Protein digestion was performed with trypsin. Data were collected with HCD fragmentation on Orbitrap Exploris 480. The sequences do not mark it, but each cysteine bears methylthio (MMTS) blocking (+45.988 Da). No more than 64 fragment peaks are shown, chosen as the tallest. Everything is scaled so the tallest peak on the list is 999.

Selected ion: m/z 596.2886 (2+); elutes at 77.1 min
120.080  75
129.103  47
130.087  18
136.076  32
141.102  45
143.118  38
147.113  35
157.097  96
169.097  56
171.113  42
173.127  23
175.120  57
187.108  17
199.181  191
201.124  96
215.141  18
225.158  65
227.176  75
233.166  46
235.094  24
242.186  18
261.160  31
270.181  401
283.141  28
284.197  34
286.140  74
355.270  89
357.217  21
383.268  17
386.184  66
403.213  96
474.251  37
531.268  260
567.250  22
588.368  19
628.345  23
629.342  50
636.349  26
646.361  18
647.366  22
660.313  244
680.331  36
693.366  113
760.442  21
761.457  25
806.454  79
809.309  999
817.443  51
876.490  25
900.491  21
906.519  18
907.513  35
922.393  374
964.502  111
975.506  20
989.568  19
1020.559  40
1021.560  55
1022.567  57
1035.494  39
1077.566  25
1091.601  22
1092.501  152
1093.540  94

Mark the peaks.
* 175.120 = y1
* 403.213 = y3
* 474.251 = y4
* 531.268 = y5
* 660.313 = y6
* 809.309 = y7
* 922.393 = y8
* 1092.501 = y10
* 157.097 = b2
* 270.181 = b3
* 383.268 = b4
* 386.184 = y3-NH3
* 129.103 = a2
* 242.186 = a3
* 355.270 = a4
* 141.102 = int(AP-CO)
* 143.118 = int(GL-CO)
* 169.097 = int(AP)
* 171.113 = int(GL)
* 199.181 = int(LI-CO)
* 227.176 = int(LI)
* 284.197 = int(GLI)

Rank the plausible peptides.
VGLICEGAPMR (99%)

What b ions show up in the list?
b2, b3 and b4.

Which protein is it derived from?
Aminomethyltransferase (Amt, Q5XI85), residues 321 to 331.